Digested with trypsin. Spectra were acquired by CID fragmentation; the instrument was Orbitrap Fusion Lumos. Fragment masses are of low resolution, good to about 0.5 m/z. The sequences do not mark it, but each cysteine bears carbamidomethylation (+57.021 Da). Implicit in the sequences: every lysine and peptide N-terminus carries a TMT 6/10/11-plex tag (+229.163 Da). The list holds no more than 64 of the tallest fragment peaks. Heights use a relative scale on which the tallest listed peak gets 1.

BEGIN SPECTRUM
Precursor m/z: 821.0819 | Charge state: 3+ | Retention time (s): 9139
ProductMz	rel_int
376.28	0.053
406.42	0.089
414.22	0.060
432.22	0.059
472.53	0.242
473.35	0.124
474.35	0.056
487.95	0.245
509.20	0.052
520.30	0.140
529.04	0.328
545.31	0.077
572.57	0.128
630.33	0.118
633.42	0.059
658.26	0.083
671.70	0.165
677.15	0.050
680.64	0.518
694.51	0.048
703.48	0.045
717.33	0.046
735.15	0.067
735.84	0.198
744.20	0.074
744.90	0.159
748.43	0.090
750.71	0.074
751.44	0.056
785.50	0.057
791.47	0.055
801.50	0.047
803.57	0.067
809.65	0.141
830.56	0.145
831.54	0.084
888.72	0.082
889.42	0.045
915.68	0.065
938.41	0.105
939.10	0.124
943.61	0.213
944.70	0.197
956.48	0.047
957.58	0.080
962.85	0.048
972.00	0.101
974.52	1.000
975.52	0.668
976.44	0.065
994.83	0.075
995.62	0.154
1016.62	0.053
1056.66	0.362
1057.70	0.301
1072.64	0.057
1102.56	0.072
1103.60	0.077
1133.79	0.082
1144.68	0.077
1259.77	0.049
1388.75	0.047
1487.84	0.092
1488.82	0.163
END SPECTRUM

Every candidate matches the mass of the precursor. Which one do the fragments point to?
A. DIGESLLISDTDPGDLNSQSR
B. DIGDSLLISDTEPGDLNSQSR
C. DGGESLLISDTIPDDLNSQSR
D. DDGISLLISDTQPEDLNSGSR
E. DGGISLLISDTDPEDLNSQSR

D
Matched b and y ions: 3 for A, 8 for B, 3 for C, 14 for D and 2 for E.

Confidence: 99%
Assignments: 406.42 = y4 | 432.22 = a2 | 472.53 = b7 2+ | 487.95 = y9 2+ | 520.30 = y5 | 529.04 = b8 2+ | 572.57 = b9 2+ | 630.33 = b4 | 633.42 = y6 | 671.70 = b11-H2O 2+ | 680.64 = b11 2+ | 694.51 = y13-H2O 2+ | 703.48 = y13 2+ | 717.33 = b5 | 748.43 = y7 | 830.56 = b6 | 831.54 = b6 iso1 | 943.61 = b7 | 956.48 = y9-H2O | 972.00 = b16 2+ | 974.52 = y9 | 975.52 = y9 iso1 | 1056.66 = b8 | 1057.70 = b8 iso1 | 1102.56 = y10 | 1487.84 = b12